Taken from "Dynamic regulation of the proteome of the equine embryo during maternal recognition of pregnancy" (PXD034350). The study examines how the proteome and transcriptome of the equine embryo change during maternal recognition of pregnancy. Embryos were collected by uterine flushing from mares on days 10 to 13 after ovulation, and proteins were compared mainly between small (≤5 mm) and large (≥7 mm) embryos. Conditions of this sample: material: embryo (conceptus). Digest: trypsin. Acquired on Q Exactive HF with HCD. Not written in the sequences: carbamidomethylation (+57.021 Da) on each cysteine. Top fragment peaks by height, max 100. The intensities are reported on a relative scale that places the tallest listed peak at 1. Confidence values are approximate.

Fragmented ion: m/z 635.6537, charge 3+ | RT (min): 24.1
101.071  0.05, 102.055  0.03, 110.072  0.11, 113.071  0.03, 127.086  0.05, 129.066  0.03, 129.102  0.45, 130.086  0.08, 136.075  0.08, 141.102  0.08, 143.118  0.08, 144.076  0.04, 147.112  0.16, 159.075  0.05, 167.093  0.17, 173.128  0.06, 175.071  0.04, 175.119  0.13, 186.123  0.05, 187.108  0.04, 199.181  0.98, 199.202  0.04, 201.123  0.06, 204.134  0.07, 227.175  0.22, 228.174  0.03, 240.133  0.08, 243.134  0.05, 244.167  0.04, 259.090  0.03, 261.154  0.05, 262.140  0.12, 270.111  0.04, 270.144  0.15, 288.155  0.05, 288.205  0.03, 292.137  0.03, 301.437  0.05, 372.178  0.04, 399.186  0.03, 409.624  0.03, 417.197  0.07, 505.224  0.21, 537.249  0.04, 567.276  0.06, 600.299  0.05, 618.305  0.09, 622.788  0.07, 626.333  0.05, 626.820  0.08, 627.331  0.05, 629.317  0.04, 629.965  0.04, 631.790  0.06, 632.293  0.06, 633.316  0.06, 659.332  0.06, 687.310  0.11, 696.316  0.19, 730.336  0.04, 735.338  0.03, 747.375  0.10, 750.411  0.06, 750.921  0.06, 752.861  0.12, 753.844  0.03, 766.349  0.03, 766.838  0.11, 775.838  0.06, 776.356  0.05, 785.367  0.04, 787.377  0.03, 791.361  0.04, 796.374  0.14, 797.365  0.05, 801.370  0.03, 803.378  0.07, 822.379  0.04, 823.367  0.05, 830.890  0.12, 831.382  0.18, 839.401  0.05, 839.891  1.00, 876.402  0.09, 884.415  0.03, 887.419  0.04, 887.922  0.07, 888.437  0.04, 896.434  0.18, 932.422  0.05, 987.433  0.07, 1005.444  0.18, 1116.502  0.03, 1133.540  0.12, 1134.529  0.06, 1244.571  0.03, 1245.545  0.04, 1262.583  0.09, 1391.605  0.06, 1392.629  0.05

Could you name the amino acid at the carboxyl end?
K (lysine).

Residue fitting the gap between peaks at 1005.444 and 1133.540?
A gap of 128.096 fits lysine (K), residue mass 128.095.

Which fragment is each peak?
immonium E: 102.055
y1-H2O: 129.102
y1-NH3: 130.086
y1: 147.112
IS-CO internal: 173.128
SS internal: 175.071
KG internal: 186.123
a2: 199.181
IS internal: 201.123
b2: 227.175
IE internal: 243.134
EQ(deam) internal: 259.090
y2: 262.140
ISS-H2O internal: 270.144
ISS internal: 288.155
IEQ(deam) internal: 372.178
SSIE internal: 417.197
y5: 505.224
y10++: 567.276
y11-H2O++: 622.788
y11++: 631.790
y11++ isotope: 632.293
y6: 633.316
y12-H2O++: 687.310
y12++: 696.316
y7-NH3: 730.336
y13++: 752.861
y14-H2O++: 787.377
y14++: 796.374
y15-H2O++: 830.890
y15-NH3++: 831.382
y15++: 839.891
y8: 876.402
y16-H2O++: 887.419
y16-NH3++: 887.922
y16++: 896.434
y9-H2O: 987.433
y9: 1005.444
y10-NH3: 1116.502
y10: 1133.540
y11-H2O: 1244.571
y11-NH3: 1245.545
y11: 1262.583

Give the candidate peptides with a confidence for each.
IISSIEQ(deam)KEENKGGEDK
Confidence: 0.99

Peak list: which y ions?
y1, y2, y5, y6, y8, y9, y10, y11, y12, y13, y14, y15 and y16.

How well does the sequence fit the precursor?
Expected m/z 635.6531; deviation +0.9 ppm.

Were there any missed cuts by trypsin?
2 (after K8 and K12).

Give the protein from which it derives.
14-3-3 protein epsilon (YWHAE, F6XA04), residues 54 to 70 (shared; other genes: 1).